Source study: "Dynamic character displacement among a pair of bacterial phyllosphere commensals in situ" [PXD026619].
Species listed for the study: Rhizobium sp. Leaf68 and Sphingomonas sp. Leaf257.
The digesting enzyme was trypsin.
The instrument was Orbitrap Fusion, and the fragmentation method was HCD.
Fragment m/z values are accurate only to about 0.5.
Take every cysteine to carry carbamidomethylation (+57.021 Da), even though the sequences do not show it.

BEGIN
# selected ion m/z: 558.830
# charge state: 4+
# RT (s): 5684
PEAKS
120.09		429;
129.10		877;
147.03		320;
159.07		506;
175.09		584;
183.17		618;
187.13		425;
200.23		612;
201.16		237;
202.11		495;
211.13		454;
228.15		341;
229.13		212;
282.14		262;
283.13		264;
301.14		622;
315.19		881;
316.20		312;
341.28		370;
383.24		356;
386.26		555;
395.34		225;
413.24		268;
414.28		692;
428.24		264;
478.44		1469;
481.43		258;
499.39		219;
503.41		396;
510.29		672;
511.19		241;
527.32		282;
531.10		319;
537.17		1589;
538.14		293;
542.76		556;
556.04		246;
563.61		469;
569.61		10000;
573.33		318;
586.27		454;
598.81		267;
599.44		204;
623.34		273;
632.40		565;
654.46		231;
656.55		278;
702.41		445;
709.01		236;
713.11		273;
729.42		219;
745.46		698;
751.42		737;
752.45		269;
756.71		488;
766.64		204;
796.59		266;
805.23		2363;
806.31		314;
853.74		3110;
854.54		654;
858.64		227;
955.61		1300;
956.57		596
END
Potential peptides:
1. VSNLIPPSIDLKPLLEEAKR (prob. 50%)
2. VSNLLPPSIDLKPLLEEAKR (prob. 50%)
The I/L forms fit the peaks equally well.
Marked peaks (first sequence):
- y1+, 175.09
- b2+, 187.13
- b3-H2O+, 283.13
- b3+, 301.14
- b4+, 414.28
- y8++, 478.44
- y4+, 503.41
- b5+, 527.32
- y14+++, 537.17
- y15+++, 569.61
- y5+, 632.40
- y11++, 656.55
- y12++, 713.11
- y6+, 745.46
- y14++, 805.23
- y15++, 853.74
- y8+, 955.61